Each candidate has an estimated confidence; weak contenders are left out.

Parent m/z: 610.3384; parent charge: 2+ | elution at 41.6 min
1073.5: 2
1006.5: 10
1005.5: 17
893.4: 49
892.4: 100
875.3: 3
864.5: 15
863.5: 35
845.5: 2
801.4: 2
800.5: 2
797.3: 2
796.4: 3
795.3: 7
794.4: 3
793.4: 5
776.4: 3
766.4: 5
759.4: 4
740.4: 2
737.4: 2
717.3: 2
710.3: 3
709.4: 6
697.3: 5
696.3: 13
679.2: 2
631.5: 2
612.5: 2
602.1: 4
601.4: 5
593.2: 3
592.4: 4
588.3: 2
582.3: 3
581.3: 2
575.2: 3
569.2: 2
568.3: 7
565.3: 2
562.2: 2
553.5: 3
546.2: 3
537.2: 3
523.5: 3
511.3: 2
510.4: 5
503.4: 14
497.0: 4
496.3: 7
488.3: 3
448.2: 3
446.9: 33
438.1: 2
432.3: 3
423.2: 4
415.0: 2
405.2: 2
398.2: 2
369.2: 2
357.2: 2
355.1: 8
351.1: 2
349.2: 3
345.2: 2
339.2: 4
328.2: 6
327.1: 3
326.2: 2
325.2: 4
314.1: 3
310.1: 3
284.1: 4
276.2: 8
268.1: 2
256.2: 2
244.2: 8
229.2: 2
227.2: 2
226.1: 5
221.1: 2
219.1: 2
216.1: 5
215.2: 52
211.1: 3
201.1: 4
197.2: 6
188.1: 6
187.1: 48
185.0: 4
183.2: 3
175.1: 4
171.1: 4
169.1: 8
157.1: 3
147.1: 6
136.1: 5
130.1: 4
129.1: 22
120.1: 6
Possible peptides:
  TIIPVQYETR - very high, 99%
Mods: none | Molecular formula: C55H90N14O17 | Bonds covered: 8 of 9 | Neutral mass: 1218.662 Da
Labelled peaks:
136.1 → Y immonium
157.1 → y1-H2O
175.1 → y1
187.1 → a2
197.2 → b2-H2O
215.2 → b2
276.2 → y2
310.1 → b3-H2O
328.2 → b3
405.2 → y3
446.9 → y7++
496.3 → a5
503.4 → y8++
568.3 → y4
569.2 → y4 iso1
696.3 → y5
697.3 → y5 iso1
795.3 → y6
796.4 → y6 iso1
892.4 → y7
893.4 → y7 iso1
1005.5 → y8
1006.5 → y8 iso1

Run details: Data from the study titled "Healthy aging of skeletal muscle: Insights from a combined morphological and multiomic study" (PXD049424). The sample comes from Homo sapiens. Sample details: material: skeletal muscle biopsy; clinical group: healthy (no neuromuscular disorder); extract: whole tissue protein lysate, tryptic digest. Proteins were proteolysed with trypsin. Fragmentation: HCD; instrument: Orbitrap Fusion Lumos. Low-resolution MS/MS; allow 0.5 m/z on fragment masses.